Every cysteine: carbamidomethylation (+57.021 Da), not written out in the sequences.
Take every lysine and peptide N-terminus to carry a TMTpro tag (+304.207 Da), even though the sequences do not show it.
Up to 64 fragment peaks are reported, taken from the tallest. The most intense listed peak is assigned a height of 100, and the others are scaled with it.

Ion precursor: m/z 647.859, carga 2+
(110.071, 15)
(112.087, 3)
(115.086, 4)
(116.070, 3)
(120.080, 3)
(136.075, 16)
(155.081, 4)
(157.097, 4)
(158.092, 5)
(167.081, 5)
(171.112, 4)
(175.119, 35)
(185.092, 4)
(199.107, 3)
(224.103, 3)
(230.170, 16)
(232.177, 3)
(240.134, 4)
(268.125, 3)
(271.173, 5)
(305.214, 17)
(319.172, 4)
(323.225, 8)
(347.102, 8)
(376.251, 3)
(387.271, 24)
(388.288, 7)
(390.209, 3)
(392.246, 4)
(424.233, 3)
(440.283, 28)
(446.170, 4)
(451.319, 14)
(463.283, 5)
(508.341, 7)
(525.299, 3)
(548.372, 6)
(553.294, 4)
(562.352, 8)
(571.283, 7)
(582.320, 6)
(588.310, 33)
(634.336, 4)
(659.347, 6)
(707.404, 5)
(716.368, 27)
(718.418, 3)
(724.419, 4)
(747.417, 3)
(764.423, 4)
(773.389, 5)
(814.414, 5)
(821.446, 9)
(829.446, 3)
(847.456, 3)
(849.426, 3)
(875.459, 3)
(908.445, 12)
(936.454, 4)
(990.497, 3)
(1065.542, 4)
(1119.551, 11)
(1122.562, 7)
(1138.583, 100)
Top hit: SAVCADVIR
ID confidence: fairly confident
Modified residues: only the fixed ones
Chemical formula: C48[13C]7H96N14[15N]2O17S
Calculated monoisotopic mass: 1293.7036 Da
Protein match: Translation initiation factor eIF2B subunit epsilon (Eif2b5, Q8CHW4)
Observed mass: 1293.703 Da
Specificity: one end was not made by the enzyme
Stretches of unproven order: C4-D6, V7-I8
Fragment assignments: 175.119 (y1) | 387.271 (y3) | 392.246 (b1) | 463.283 (b2) | 562.352 (b3) | 908.445 (b6) | 158.092 (y1-17) | 271.173 (y2-17) | 112.087 (immonium R-17) | 305.214 (whole tag)

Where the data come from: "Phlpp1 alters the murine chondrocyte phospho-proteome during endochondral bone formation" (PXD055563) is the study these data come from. Species: Mus musculus. Recorded for this sample: material: chondrocytes; extract: total protein (unenriched); fraction: 10. Protein cleavage by trypsin. MS used: Orbitrap Fusion Lumos.